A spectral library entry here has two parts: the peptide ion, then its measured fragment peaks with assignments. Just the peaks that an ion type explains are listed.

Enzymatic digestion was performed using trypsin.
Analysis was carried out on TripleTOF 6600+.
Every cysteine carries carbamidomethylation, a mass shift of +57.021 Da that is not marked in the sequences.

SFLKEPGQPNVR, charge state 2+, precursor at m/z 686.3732
  175.116 : 22.2% <y1>
  207.114 : 9.5% <a2>
  235.110 : 44.4% <b2>
  476.286 : 15.8% <b4>
  485.274 : 27.3% <y4>
  587.319 : 42.5% <b5-H2O>
  605.334 : 90.5% <b5>
  767.418 : 100.0% <y7>
  896.458 : 57.1% <y8>
  1024.570 : 12.7% <y9>
Assignment confidence: 99%